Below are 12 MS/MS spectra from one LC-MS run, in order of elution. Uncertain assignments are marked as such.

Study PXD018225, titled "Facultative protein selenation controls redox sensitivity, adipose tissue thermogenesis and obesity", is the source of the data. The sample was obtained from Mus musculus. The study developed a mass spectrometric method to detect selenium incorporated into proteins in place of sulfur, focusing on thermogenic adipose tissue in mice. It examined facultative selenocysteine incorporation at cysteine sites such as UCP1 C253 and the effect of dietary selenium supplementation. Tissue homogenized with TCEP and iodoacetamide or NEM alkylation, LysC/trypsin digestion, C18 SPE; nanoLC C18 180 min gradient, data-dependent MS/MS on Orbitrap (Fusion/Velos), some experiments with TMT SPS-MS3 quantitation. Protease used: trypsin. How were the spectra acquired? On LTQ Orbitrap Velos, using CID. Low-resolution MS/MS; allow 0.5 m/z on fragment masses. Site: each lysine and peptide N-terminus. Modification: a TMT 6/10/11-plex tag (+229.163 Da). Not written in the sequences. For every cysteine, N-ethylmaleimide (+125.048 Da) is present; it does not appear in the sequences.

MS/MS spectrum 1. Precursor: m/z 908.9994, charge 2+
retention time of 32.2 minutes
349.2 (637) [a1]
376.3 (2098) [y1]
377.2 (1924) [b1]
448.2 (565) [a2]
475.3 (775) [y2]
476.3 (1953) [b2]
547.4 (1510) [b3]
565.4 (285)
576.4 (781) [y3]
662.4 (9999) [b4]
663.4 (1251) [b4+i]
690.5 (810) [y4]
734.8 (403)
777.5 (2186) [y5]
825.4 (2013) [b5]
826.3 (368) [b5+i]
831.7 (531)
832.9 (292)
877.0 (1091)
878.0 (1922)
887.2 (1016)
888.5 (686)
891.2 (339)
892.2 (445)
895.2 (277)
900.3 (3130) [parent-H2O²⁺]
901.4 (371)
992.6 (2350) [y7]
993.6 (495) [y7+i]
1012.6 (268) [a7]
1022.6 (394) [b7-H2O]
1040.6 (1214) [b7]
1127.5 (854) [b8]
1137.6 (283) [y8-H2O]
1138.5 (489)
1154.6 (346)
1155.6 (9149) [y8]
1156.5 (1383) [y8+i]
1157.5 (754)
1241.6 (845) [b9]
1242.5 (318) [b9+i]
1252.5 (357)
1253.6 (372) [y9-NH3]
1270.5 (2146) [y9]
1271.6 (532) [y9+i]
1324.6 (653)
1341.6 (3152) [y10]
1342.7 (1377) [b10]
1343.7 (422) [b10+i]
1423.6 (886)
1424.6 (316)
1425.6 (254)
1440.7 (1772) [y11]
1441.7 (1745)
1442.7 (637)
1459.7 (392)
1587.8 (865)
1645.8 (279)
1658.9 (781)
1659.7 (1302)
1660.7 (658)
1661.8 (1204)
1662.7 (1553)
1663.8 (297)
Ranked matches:
1. FVADYSQSNTVK | 99%
Calculated mass: 1815.9773 Da; Precursor mass error: +3.8 ppm; Neutral mass: 1815.984 Da

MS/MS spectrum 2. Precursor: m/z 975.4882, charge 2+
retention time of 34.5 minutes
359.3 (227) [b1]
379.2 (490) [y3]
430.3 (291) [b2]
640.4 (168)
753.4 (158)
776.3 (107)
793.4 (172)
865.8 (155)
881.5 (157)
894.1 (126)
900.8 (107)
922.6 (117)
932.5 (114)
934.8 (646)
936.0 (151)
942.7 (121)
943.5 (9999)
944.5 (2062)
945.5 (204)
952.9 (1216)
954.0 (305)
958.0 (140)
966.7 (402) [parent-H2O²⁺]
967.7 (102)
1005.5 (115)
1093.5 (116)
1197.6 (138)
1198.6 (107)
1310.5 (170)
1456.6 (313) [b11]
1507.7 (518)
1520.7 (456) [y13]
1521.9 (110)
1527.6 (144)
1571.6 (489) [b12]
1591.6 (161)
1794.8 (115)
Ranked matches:
1. EAPILQM[Oxidation]EQNGDFGR | 90%
Calculated mass: 1948.9516 Da; Precursor mass error: +5.3 ppm; Neutral mass: 1948.962 Da

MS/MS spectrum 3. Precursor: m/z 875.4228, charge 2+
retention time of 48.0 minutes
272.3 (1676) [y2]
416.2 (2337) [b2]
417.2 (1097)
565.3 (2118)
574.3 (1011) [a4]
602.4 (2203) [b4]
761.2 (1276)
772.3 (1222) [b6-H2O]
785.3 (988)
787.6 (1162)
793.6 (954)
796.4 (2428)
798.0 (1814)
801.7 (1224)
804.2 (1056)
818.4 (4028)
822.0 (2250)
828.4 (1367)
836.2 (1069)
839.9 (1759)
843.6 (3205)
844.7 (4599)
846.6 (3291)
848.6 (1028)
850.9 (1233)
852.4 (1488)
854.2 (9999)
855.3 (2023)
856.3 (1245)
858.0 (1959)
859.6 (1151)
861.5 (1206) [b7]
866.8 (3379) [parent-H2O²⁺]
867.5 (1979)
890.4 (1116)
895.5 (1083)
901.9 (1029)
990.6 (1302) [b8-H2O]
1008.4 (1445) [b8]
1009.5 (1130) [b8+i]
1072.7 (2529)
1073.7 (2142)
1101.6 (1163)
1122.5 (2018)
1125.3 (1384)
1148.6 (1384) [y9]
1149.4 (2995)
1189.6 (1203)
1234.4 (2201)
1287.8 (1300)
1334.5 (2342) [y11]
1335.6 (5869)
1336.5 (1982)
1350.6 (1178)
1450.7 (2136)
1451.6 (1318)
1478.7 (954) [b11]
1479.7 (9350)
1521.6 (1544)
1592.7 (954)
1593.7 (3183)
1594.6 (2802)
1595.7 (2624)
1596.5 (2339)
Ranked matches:
1. ADGESTAFLCEPR | 90%
Calculated mass: 1748.8242 Da; Precursor mass error: +3.9 ppm; Neutral mass: 1748.831 Da

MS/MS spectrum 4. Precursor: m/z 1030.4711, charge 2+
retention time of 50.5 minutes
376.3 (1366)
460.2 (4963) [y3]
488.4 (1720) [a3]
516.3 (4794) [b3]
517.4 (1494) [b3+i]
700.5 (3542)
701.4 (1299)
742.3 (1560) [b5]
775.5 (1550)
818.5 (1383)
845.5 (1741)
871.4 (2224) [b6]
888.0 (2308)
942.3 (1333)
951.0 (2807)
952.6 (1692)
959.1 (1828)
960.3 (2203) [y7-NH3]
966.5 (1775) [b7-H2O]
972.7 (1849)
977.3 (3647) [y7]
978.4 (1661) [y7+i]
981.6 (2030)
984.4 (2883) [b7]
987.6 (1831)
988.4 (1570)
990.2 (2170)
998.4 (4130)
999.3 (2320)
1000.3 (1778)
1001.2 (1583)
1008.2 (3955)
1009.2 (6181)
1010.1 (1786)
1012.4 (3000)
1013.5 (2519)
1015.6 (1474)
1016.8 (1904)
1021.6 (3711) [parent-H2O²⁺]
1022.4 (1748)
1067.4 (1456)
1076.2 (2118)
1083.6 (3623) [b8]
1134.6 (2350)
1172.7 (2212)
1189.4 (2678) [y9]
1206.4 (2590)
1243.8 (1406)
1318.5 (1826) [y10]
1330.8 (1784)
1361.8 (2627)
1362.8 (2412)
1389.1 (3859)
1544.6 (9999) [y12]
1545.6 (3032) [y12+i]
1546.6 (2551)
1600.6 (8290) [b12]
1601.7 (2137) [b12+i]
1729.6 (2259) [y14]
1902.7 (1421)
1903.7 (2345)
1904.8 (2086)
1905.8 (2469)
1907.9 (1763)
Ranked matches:
1. TGQPEELVSCSDCGR | 99%
Calculated mass: 2058.9189 Da; Precursor mass error: +4.2 ppm; Neutral mass: 2058.928 Da

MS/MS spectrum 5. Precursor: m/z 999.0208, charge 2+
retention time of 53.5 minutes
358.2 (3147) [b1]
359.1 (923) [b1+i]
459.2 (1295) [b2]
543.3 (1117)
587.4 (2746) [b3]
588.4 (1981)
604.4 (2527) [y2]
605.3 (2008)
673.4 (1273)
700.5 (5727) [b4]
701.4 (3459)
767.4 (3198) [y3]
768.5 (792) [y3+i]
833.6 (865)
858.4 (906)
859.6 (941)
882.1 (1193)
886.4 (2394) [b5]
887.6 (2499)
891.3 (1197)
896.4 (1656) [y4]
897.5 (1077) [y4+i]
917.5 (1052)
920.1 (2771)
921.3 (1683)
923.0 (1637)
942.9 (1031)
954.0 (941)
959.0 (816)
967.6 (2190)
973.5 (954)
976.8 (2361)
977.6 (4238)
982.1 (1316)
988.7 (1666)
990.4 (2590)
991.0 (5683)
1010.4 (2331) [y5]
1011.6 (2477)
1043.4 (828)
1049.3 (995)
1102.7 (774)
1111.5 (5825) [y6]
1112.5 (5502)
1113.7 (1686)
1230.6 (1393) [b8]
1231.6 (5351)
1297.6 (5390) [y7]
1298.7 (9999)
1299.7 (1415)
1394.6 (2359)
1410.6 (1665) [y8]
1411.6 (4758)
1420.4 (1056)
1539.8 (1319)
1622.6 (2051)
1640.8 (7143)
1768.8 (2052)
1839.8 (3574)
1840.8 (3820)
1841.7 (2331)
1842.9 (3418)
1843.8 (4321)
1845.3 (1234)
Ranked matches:
1. QTQLWTNEYCK | 99%
Calculated mass: 1996.0130 Da; Precursor mass error: +7.0 ppm; Neutral mass: 1996.027 Da

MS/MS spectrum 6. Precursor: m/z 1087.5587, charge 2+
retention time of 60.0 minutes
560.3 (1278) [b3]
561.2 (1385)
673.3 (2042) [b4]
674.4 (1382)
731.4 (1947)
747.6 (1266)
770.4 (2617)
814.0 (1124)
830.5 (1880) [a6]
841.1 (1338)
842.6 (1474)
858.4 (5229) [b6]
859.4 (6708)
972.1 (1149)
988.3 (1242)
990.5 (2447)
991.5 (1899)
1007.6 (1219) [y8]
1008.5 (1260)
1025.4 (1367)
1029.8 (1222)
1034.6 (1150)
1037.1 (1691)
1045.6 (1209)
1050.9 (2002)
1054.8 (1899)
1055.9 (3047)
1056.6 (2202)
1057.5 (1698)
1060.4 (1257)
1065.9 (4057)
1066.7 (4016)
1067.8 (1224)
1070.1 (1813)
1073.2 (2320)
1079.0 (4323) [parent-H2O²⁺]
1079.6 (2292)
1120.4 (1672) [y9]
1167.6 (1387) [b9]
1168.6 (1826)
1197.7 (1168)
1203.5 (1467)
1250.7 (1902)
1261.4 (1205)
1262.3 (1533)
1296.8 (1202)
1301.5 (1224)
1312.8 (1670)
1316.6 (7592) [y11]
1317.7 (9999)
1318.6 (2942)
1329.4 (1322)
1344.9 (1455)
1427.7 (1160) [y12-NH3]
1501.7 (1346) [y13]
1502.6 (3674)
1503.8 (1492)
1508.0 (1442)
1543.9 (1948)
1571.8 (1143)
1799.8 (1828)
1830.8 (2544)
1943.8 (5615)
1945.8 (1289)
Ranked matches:
1. DTNLGQPVIQQFEQDGR | 90%
Calculated mass: 2173.0966 Da; Precursor mass error: +2.8 ppm; Neutral mass: 2173.103 Da

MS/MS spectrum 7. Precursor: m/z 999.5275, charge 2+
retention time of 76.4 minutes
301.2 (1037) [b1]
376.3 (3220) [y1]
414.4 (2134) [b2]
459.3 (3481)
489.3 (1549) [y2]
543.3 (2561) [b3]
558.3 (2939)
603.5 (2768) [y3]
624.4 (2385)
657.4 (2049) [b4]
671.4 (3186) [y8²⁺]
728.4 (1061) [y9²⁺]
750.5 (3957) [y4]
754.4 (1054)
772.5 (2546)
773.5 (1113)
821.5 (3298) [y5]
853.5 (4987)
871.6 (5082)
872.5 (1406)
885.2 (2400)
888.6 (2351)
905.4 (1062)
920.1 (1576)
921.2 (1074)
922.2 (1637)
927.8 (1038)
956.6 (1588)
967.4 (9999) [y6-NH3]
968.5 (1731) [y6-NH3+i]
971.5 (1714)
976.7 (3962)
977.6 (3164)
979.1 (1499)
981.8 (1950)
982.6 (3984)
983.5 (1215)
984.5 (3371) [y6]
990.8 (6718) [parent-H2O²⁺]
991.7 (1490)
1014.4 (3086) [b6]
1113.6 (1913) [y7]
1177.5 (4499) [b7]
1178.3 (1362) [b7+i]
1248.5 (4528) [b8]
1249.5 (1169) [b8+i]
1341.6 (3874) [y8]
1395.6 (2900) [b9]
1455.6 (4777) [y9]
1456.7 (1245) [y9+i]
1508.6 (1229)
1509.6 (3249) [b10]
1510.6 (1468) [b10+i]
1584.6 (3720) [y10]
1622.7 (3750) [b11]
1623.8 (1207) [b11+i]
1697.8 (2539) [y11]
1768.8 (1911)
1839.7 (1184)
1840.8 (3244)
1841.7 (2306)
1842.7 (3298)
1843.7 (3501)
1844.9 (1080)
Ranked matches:
1. AIENCEYAFNLK | 99%
Calculated mass: 1997.0334 Da; Precursor mass error: +3.5 ppm; Neutral mass: 1997.040 Da

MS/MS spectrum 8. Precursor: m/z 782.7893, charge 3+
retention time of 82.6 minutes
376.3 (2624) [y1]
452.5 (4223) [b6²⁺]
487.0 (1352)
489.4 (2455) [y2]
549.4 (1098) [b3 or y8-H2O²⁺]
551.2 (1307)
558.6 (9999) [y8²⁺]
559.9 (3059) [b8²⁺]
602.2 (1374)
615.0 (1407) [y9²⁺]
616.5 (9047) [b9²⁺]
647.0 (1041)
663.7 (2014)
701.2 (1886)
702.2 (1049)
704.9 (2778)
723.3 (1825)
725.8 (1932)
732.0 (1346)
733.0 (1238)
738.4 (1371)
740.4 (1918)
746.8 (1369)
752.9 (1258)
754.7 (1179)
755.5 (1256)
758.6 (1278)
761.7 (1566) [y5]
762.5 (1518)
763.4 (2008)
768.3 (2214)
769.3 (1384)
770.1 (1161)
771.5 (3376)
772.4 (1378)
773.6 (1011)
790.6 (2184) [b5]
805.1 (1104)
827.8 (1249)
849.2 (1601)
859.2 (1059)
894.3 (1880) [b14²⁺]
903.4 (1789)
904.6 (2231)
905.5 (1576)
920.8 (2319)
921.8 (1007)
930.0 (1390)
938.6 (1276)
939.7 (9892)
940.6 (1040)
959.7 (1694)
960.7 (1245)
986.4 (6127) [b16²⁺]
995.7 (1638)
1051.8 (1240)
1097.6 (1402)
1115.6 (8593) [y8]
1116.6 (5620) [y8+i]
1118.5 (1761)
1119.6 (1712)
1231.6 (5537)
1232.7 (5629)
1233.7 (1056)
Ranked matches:
1. ATFLQISQIPQENSAIK | 99%
Calculated mass: 2345.3360 Da; Precursor mass error: +4.3 ppm; Neutral mass: 2345.346 Da

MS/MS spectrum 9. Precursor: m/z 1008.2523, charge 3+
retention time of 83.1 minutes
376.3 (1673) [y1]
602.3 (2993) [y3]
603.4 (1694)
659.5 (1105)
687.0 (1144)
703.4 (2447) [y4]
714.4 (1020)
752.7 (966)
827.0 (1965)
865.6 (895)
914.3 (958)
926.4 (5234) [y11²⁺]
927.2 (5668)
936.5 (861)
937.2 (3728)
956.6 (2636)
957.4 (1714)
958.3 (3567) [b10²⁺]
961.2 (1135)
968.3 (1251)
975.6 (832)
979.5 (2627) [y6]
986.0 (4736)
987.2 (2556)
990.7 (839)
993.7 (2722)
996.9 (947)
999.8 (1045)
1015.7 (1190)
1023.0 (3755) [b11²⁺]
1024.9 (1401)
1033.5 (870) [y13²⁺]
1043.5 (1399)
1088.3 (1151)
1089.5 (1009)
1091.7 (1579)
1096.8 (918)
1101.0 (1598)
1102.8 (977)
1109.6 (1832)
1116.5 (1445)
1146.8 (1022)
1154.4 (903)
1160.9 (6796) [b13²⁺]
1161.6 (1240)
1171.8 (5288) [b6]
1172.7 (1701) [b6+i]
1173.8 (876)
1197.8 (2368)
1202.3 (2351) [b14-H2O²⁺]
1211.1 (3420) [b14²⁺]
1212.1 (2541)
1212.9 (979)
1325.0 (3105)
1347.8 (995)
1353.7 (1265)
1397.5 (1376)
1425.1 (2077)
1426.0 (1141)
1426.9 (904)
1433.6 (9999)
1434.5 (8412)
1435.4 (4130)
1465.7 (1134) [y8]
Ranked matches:
1. KLQEVDSLWKEFETPEK | 99%
Calculated mass: 3021.7198 Da; Precursor mass error: +5.0 ppm; Neutral mass: 3021.735 Da

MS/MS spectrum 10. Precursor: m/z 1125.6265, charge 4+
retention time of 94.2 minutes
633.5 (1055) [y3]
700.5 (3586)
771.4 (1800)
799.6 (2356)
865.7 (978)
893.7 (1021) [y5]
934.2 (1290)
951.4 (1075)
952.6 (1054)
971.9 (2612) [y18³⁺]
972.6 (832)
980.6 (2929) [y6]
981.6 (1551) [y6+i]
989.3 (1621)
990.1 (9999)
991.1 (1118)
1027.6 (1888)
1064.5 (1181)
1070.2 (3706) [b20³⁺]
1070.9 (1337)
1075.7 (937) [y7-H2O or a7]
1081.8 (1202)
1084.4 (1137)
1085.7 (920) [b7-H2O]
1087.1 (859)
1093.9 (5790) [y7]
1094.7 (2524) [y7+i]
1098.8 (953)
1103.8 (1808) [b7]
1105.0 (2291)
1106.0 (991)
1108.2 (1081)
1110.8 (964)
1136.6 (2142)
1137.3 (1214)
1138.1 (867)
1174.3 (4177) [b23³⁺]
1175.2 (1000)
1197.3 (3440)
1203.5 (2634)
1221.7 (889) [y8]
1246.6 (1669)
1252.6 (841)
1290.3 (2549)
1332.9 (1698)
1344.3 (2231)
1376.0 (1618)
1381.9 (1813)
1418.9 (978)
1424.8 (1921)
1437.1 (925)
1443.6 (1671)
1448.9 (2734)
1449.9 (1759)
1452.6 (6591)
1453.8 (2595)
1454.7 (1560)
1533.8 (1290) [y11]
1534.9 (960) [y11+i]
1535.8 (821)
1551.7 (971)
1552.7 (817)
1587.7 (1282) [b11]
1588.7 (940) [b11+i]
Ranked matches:
1. QIFTQQQQLQDYQKKEEDLQAQISFLQEK | 99%
Calculated mass: 4498.4519 Da; Precursor mass error: +5.5 ppm; Neutral mass: 4498.477 Da

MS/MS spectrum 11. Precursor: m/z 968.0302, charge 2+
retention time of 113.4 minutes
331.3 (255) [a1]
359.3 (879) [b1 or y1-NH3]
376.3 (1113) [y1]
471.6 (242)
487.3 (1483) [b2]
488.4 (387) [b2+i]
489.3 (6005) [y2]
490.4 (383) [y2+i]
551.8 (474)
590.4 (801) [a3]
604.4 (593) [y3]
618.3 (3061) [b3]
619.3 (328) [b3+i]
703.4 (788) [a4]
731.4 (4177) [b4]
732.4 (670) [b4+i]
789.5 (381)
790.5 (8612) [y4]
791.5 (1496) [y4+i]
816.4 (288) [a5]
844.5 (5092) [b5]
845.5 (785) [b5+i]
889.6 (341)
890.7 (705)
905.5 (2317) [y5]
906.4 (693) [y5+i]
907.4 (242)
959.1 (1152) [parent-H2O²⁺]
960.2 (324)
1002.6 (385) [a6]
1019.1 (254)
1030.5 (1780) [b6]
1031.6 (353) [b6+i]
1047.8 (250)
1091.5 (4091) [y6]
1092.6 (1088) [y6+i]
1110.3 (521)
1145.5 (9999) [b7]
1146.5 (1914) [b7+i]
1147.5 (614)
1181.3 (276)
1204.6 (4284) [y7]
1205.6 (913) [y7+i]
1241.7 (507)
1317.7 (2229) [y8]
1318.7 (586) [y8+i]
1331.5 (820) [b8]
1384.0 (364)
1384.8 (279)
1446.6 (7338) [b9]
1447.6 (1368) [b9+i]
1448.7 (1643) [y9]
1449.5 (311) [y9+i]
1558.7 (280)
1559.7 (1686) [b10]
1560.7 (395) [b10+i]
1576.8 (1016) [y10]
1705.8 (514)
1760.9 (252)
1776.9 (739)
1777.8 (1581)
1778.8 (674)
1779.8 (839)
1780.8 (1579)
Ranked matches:
1. EQMILWDWDLK | 99%
Calculated mass: 1934.0378 Da; Precursor mass error: +4.2 ppm; Neutral mass: 1934.046 Da

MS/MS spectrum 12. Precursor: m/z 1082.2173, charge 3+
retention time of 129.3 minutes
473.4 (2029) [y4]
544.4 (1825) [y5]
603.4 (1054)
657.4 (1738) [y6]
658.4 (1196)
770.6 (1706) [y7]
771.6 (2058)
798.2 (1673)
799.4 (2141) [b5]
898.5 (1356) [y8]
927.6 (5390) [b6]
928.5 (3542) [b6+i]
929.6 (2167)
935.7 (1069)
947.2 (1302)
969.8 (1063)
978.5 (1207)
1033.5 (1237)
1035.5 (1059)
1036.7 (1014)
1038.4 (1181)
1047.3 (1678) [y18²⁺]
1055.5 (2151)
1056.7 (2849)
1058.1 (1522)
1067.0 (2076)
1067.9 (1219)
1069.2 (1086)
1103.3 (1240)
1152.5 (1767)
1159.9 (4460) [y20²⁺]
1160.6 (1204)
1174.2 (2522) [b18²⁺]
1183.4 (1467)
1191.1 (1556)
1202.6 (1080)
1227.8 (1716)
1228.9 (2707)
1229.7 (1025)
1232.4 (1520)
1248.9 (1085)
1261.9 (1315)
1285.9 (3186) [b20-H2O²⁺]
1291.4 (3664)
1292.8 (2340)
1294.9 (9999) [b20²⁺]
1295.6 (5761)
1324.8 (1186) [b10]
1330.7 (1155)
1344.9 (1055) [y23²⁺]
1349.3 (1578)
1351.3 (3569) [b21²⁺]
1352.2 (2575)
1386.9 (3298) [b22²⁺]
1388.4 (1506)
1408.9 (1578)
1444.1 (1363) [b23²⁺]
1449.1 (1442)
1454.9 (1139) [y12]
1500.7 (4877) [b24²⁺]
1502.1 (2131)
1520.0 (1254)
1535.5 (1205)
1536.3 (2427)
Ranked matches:
1. LLTLEQPQGDSMM[Oxidation]TCEQAQLLANLAR | 65%
2. LLTLEQPQGDSM[Oxidation]MTCEQAQLLANLAR | 25%
Neutral mass: 3243.630 Da